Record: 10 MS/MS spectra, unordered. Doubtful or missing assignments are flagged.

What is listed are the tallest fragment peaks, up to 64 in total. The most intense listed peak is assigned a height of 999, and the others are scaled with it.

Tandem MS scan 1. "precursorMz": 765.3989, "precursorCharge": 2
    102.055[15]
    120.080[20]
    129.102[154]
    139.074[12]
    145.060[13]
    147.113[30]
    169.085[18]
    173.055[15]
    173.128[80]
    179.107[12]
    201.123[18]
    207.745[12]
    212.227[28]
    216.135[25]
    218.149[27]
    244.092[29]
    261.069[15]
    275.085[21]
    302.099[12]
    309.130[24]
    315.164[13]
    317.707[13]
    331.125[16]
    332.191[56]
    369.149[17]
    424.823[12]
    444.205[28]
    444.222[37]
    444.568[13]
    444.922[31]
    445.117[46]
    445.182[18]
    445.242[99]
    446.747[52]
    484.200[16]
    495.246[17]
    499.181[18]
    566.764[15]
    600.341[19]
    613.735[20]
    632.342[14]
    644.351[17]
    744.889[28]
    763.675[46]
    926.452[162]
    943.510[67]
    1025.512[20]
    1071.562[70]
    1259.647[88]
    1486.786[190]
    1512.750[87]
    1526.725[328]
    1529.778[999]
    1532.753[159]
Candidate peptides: {"(+43.01)-EASKQADVNLVNAK": "40%"}
Precursor neutral mass: 1528.783 Da
Fragment annotation:
    102.055[15] "immonium E"
    120.080[20] "?"
    129.102[154] "y1-H2O"
    139.074[12] "?"
    145.060[13] "a1"
    147.113[30] "y1"
    169.085[18] "?"
    173.055[15] "b1"
    173.128[80] "?"
    179.107[12] "?"
    201.123[18] "y2-NH3"
    207.745[12] "?"
    212.227[28] "?"
    216.135[25] "?"
    218.149[27] "y2"
    244.092[29] "b2"
    261.069[15] "?"
    275.085[21] "?"
    302.099[12] "?"
    309.130[24] "?"
    315.164[13] "y3-NH3"
    317.707[13] "?"
    331.125[16] "b3"
    332.191[56] "y3"
    369.149[17] "?"
    424.823[12] "?"
    444.205[28] "?"
    444.222[37] "?"
    444.568[13] "?"
    444.922[31] "?"
    445.117[46] "?"
    445.182[18] "?"
    445.242[99] "?"
    446.747[52] "?"
    484.200[16] "?"
    495.246[17] "?"
    499.181[18] "?"
    566.764[15] "?"
    600.341[19] "y11(2+)"
    613.735[20] "?"
    632.342[14] "?"
    644.351[17] "?"
    744.889[28] "?"
    763.675[46] "?"
    926.452[162] "?"
    943.510[67] "y9"
    1025.512[20] "?"
    1071.562[70] "y10"
    1259.647[88] "?"
    1486.786[190] "?"
    1512.750[87] "?"
    1526.725[328] "?"
    1529.778[999] "p"
    1532.753[159] "?"

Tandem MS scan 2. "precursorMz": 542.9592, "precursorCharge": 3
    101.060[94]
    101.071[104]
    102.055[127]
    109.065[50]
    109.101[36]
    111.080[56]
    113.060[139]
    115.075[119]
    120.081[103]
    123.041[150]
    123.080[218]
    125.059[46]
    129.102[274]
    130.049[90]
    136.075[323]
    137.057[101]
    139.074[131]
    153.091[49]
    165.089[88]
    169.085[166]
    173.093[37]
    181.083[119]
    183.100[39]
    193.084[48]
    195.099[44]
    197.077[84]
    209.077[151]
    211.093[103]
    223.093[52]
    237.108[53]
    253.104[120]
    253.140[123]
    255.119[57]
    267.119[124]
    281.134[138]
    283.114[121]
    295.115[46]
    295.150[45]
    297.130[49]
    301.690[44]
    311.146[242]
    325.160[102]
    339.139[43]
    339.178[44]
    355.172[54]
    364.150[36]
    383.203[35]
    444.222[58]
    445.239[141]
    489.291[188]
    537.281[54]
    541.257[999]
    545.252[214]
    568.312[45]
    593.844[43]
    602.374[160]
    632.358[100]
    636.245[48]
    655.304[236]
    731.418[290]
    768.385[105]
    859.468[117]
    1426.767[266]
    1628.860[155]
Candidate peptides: no reliable match
Precursor neutral mass: 1625.856 Da

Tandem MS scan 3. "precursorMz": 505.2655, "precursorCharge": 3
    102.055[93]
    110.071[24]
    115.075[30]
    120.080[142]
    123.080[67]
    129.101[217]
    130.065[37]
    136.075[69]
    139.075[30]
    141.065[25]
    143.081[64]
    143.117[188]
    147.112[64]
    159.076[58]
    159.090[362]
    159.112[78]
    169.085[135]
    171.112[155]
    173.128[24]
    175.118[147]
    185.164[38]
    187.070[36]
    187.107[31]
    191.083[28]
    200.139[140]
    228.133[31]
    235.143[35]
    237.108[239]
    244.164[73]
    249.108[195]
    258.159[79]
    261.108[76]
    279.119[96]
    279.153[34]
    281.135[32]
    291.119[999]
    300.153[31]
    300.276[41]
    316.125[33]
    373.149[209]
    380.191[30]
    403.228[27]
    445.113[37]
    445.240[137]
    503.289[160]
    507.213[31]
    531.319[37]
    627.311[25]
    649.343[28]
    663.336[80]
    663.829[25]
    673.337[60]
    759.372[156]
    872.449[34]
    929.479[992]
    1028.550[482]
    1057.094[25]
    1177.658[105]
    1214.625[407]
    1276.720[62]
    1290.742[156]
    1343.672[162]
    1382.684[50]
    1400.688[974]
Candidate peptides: {"LGEWVGLC(+57.02)K(+68.03)IDR": "90%"}
Precursor neutral mass: 1512.775 Da
Fragment annotation:
    102.055[93] "immonium E"
    110.071[24] "?"
    115.075[30] "?"
    120.080[142] "?"
    123.080[67] "?"
    129.101[217] "?"
    130.065[37] "?"
    136.075[69] "?"
    139.075[30] "?"
    141.065[25] "?"
    143.081[64] "?"
    143.117[188] "a2"
    147.112[64] "?"
    159.076[58] "int GE-CO"
    159.090[362] "immonium W"
    159.112[78] "?"
    169.085[135] "?"
    171.112[155] "b2"
    173.128[24] "?"
    175.118[147] "y1"
    185.164[38] "?"
    187.070[36] "int GE"
    187.107[31] "?"
    191.083[28] "?"
    200.139[140] "?"
    228.133[31] "?"
    235.143[35] "?"
    237.108[239] "?"
    244.164[73] "?"
    249.108[195] "?"
    258.159[79] "?"
    261.108[76] "?"
    279.119[96] "?"
    279.153[34] "?"
    281.135[32] "?"
    291.119[999] "?"
    300.153[31] "b3"
    300.276[41] "?"
    316.125[33] "int EW"
    373.149[209] "int GEW"
    380.191[30] "y5(2+)"
    403.228[27] "y3"
    445.113[37] "?"
    445.240[137] "?"
    503.289[160] "?"
    507.213[31] "?"
    531.319[37] "?"
    627.311[25] "?"
    649.343[28] "?"
    663.336[80] "y10-H2O(2+)"
    663.829[25] "y10-NH3(2+)"
    673.337[60] "?"
    759.372[156] "y5"
    872.449[34] "y6"
    929.479[992] "y7"
    1028.550[482] "y8"
    1057.094[25] "?"
    1177.658[105] "?"
    1214.625[407] "y9"
    1276.720[62] "?"
    1290.742[156] "?"
    1343.672[162] "y10"
    1382.684[50] "y11-H2O"
    1400.688[974] "y11"

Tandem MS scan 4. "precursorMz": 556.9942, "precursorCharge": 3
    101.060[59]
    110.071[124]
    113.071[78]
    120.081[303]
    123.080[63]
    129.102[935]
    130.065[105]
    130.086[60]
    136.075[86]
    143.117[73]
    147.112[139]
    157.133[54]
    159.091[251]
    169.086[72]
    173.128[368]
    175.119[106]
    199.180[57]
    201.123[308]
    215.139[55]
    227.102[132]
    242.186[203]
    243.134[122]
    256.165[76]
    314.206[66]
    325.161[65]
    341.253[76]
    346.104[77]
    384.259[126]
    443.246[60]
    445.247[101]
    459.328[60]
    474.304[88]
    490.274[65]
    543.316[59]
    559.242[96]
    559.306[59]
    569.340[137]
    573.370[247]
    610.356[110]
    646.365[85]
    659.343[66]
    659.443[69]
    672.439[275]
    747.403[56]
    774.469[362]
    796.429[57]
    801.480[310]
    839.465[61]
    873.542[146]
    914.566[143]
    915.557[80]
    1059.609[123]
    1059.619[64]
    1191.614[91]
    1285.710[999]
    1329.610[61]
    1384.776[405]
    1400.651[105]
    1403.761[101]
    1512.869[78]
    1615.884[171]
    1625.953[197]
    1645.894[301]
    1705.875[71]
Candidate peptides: {"(+43.01)-LKVPEWVDTVKLAK": "65%"}
Precursor neutral mass: 1667.961 Da
Fragment annotation:
    101.060[59] "?"
    110.071[124] "?"
    113.071[78] "?"
    120.081[303] "?"
    123.080[63] "?"
    129.102[935] "a1"
    130.065[105] "?"
    130.086[60] "y1-NH3"
    136.075[86] "?"
    143.117[73] "?"
    147.112[139] "y1"
    157.133[54] "?"
    159.091[251] "immonium W"
    169.086[72] "?"
    173.128[368] "?"
    175.119[106] "?"
    199.180[57] "?"
    201.123[308] "y2-NH3"
    215.139[55] "?"
    227.102[132] "int PE"
    242.186[203] "int KL"
    243.134[122] "?"
    256.165[76] "?"
    314.206[66] "y3-NH3"
    325.161[65] "?"
    341.253[76] "int VKL"
    346.104[77] "?"
    384.259[126] "b3"
    443.246[60] "?"
    445.247[101] "?"
    459.328[60] "y4"
    474.304[88] "?"
    490.274[65] "?"
    543.316[59] "?"
    559.242[96] "?"
    559.306[59] "?"
    569.340[137] "?"
    573.370[247] "?"
    610.356[110] "b5"
    646.365[85] "?"
    659.343[66] "?"
    659.443[69] "y6"
    672.439[275] "?"
    747.403[56] "?"
    774.469[362] "y7"
    796.429[57] "b6"
    801.480[310] "?"
    839.465[61] "?"
    873.542[146] "y8"
    914.566[143] "?"
    915.557[80] "?"
    1059.609[123] "?"
    1059.619[64] "y9"
    1191.614[91] "?"
    1285.710[999] "y11"
    1329.610[61] "?"
    1384.776[405] "y12"
    1400.651[105] "?"
    1403.761[101] "?"
    1512.869[78] "y13"
    1615.884[171] "?"
    1625.953[197] "?"
    1645.894[301] "?"
    1705.875[71] "?"

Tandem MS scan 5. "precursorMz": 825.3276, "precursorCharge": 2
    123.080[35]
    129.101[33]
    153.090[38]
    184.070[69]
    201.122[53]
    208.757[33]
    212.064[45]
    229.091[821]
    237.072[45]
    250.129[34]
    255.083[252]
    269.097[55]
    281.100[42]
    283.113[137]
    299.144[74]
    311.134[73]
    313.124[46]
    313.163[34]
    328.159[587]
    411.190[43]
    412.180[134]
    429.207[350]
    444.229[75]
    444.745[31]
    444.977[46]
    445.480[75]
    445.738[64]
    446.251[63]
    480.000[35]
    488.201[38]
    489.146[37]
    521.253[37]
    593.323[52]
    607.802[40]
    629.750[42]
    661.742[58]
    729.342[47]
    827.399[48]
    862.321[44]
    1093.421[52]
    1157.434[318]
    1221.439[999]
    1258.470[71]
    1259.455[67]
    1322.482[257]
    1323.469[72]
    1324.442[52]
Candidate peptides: {"NNVTPDM(+15.99)MEEM(+31.99)YK": "20%", "NNVTPDM(+15.99)M(+31.99)EEMYK": "15%"}
Precursor neutral mass: 1648.641 Da
Fragment annotation for the first candidate:
    123.080[35] "?"
    129.101[33] "y1-H2O"
    153.090[38] "?"
    184.070[69] "?"
    201.122[53] "int VT"
    208.757[33] "?"
    212.064[45] "b2-NH3"
    229.091[821] "b2"
    237.072[45] "?"
    250.129[34] "?"
    255.083[252] "?"
    269.097[55] "?"
    281.100[42] "?"
    283.113[137] "?"
    299.144[74] "?"
    311.134[73] "b3-NH3"
    313.124[46] "?"
    313.163[34] "?"
    328.159[587] "b3"
    411.190[43] "b4-H2O"
    412.180[134] "b4-NH3"
    429.207[350] "b4"
    444.229[75] "?"
    444.745[31] "?"
    444.977[46] "?"
    445.480[75] "?"
    445.738[64] "?"
    446.251[63] "?"
    480.000[35] "?"
    488.201[38] "?"
    489.146[37] "?"
    521.253[37] "?"
    593.323[52] "?"
    607.802[40] "?"
    629.750[42] "y10-CH4SO(2+)"
    661.742[58] "y10(2+)"
    729.342[47] "?"
    827.399[48] "?"
    862.321[44] "y6"
    1093.421[52] "?"
    1157.434[318] "y9-CH4SO"
    1221.439[999] "y9"
    1258.470[71] "?"
    1259.455[67] "?"
    1322.482[257] "y10"
    1323.469[72] "?"
    1324.442[52] "?"

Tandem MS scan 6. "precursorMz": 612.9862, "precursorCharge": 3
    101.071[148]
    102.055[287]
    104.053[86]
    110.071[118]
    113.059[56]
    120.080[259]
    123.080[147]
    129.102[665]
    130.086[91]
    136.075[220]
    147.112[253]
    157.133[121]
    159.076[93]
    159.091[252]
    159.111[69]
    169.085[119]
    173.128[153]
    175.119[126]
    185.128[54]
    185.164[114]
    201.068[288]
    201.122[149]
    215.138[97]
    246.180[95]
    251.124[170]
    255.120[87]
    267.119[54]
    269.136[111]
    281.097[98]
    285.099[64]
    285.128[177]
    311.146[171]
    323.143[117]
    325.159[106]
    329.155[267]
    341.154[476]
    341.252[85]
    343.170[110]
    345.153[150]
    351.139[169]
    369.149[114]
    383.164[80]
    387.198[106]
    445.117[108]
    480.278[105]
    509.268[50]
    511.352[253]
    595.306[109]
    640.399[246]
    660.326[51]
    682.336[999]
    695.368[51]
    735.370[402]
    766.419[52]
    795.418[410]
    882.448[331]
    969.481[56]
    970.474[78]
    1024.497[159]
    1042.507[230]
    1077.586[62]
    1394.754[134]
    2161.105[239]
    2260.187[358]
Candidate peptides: no reliable match
Precursor neutral mass: 1835.937 Da

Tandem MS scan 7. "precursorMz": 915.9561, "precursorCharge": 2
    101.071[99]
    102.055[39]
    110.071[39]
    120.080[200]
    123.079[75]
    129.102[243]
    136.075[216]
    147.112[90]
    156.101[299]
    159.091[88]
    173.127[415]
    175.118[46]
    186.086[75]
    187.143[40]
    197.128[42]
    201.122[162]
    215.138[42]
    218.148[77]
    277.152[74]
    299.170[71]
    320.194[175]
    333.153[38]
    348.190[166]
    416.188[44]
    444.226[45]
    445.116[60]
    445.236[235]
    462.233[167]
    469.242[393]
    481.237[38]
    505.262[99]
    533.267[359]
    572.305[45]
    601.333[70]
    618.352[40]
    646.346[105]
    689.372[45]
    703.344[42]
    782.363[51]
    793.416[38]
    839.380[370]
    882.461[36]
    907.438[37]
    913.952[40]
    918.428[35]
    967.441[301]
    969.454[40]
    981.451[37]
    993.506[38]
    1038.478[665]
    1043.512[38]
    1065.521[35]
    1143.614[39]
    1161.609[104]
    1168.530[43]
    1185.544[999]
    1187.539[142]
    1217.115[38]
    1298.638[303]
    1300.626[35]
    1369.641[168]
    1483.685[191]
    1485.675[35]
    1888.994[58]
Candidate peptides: {"K(+72.02)FNALFAQGNYSEAAK": "75%"}
Precursor neutral mass: 1829.898 Da
Fragment annotation:
    101.071[99] "immonium Q"
    102.055[39] "immonium E"
    110.071[39] "?"
    120.080[200] "immonium F"
    123.079[75] "?"
    129.102[243] "y1-H2O"
    136.075[216] "immonium Y"
    147.112[90] "y1"
    156.101[299] "?"
    159.091[88] "?"
    173.127[415] "a1"
    175.118[46] "?"
    186.086[75] "int NA"
    187.143[40] "?"
    197.128[42] "?"
    201.122[162] "y2-NH3"
    215.138[42] "?"
    218.148[77] "y2"
    277.152[74] "?"
    299.170[71] "int NAL"
    320.194[175] "a2"
    333.153[38] "int FNA"
    348.190[166] "b2"
    416.188[44] "?"
    444.226[45] "b3-H2O"
    445.116[60] "?"
    445.236[235] "?"
    462.233[167] "b3"
    469.242[393] "?"
    481.237[38] "?"
    505.262[99] "y5"
    533.267[359] "b4"
    572.305[45] "?"
    601.333[70] "?"
    618.352[40] "?"
    646.346[105] "b5"
    689.372[45] "?"
    703.344[42] "?"
    782.363[51] "y7"
    793.416[38] "b6"
    839.380[370] "y8"
    882.461[36] "?"
    907.438[37] "p-NH3(2+)"
    913.952[40] "?"
    918.428[35] "?"
    967.441[301] "y9"
    969.454[40] "?"
    981.451[37] "?"
    993.506[38] "?"
    1038.478[665] "y10"
    1043.512[38] "?"
    1065.521[35] "?"
    1143.614[39] "?"
    1161.609[104] "?"
    1168.530[43] "y11-NH3"
    1185.544[999] "y11"
    1187.539[142] "?"
    1217.115[38] "?"
    1298.638[303] "y12"
    1300.626[35] "?"
    1369.641[168] "?"
    1483.685[191] "?"
    1485.675[35] "?"
    1888.994[58] "?"

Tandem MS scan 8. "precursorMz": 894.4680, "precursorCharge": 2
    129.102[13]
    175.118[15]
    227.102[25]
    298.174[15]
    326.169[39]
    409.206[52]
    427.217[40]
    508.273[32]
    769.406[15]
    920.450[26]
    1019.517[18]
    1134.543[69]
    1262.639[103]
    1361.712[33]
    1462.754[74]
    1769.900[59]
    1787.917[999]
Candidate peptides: no peptide assigned
Precursor neutral mass: 1786.921 Da

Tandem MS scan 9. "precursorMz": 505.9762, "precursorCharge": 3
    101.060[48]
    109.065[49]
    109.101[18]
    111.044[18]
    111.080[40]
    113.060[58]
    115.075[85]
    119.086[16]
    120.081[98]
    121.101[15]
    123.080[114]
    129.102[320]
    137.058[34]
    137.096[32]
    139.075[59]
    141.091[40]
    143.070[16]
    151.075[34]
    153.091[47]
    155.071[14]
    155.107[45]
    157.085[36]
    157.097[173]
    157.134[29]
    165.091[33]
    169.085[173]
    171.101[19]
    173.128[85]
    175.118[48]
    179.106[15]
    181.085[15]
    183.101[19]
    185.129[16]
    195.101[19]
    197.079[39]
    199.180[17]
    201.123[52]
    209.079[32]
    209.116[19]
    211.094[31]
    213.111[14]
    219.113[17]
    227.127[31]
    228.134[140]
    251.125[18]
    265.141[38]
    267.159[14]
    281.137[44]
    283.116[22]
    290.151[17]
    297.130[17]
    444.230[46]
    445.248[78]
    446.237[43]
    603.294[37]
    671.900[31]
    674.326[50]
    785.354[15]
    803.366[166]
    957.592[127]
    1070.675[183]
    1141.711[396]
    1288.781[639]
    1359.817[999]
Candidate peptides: {"(+43.01)-IAFAITAIKGVGRR": "35%"}
Precursor neutral mass: 1514.907 Da
Fragment annotation:
    101.060[48] "?"
    109.065[49] "?"
    109.101[18] "?"
    111.044[18] "?"
    111.080[40] "?"
    113.060[58] "?"
    115.075[85] "?"
    119.086[16] "?"
    120.081[98] "immonium F"
    121.101[15] "?"
    123.080[114] "?"
    129.102[320] "a1"
    137.058[34] "?"
    137.096[32] "?"
    139.075[59] "?"
    141.091[40] "?"
    143.070[16] "?"
    151.075[34] "?"
    153.091[47] "?"
    155.071[14] "?"
    155.107[45] "?"
    157.085[36] "?"
    157.097[173] "b1"
    157.134[29] "int AI-CO"
    165.091[33] "?"
    169.085[173] "?"
    171.101[19] "?"
    173.128[85] "?"
    175.118[48] "y1"
    179.106[15] "?"
    181.085[15] "?"
    183.101[19] "?"
    185.129[16] "int AI"
    195.101[19] "?"
    197.079[39] "?"
    199.180[17] "?"
    201.123[52] "?"
    209.079[32] "?"
    209.116[19] "?"
    211.094[31] "?"
    213.111[14] "?"
    219.113[17] "int AF"
    227.127[31] "?"
    228.134[140] "b2"
    251.125[18] "?"
    265.141[38] "?"
    267.159[14] "?"
    281.137[44] "?"
    283.116[22] "?"
    290.151[17] "int AFA"
    297.130[17] "?"
    444.230[46] "?"
    445.248[78] "?"
    446.237[43] "b4"
    603.294[37] "?"
    671.900[31] "y13-NH3(2+)"
    674.326[50] "?"
    785.354[15] "?"
    803.366[166] "?"
    957.592[127] "y9"
    1070.675[183] "y10"
    1141.711[396] "y11"
    1288.781[639] "y12"
    1359.817[999] "y13"

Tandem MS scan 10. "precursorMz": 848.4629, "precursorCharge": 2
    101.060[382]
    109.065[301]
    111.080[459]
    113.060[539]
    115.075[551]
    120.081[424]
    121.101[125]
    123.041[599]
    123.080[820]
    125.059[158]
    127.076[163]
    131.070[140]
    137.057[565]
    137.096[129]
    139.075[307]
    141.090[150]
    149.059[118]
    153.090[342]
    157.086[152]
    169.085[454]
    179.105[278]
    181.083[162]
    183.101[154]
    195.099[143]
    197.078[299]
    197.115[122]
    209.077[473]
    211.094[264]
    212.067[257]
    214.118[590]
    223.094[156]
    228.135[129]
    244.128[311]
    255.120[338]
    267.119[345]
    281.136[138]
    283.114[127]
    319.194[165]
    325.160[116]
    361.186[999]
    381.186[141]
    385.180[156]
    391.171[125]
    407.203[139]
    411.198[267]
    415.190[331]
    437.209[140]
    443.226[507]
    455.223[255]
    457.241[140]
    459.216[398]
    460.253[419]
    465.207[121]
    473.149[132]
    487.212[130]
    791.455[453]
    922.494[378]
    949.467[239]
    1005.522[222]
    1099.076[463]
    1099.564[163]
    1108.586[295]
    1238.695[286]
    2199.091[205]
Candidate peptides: {"(+43.01)-GIFVQSVMPYLVATK": "90%"}
Organism: Mus musculus | Precursor neutral mass: 1694.911 Da
Fragment annotation:
    101.060[382] "?"
    109.065[301] "?"
    111.080[459] "?"
    113.060[539] "?"
    115.075[551] "?"
    120.081[424] "immonium F"
    121.101[125] "?"
    123.041[599] "?"
    123.080[820] "?"
    125.059[158] "?"
    127.076[163] "?"
    131.070[140] "?"
    137.057[565] "?"
    137.096[129] "?"
    139.075[307] "?"
    141.090[150] "?"
    149.059[118] "?"
    153.090[342] "?"
    157.086[152] "?"
    169.085[454] "?"
    179.105[278] "?"
    181.083[162] "?"
    183.101[154] "?"
    195.099[143] "?"
    197.078[299] "?"
    197.115[122] "?"
    209.077[473] "?"
    211.094[264] "?"
    212.067[257] "?"
    214.118[590] "b2"
    223.094[156] "?"
    228.135[129] "?"
    244.128[311] "?"
    255.120[338] "?"
    267.119[345] "?"
    281.136[138] "?"
    283.114[127] "?"
    319.194[165] "y3"
    325.160[116] "?"
    361.186[999] "b3"
    381.186[141] "?"
    385.180[156] "?"
    391.171[125] "?"
    407.203[139] "?"
    411.198[267] "?"
    415.190[331] "?"
    437.209[140] "?"
    443.226[507] "?"
    455.223[255] "?"
    457.241[140] "?"
    459.216[398] "?"
    460.253[419] "b4"
    465.207[121] "?"
    473.149[132] "?"
    487.212[130] "?"
    791.455[453] "y7"
    922.494[378] "y8"
    949.467[239] "?"
    1005.522[222] "?"
    1099.076[463] "?"
    1099.564[163] "?"
    1108.586[295] "y10"
    1238.695[286] "?"
    2199.091[205] "?"

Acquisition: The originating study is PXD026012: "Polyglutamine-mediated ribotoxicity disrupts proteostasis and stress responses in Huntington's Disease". Organisms in this study: Homo sapiens and Mus musculus. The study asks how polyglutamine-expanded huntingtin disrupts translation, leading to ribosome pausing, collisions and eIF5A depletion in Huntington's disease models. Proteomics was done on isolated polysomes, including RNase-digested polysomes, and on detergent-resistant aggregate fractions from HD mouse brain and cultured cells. Enzymatic digestion was performed using trypsin. Note that fragments of known charge are reported as if singly charged.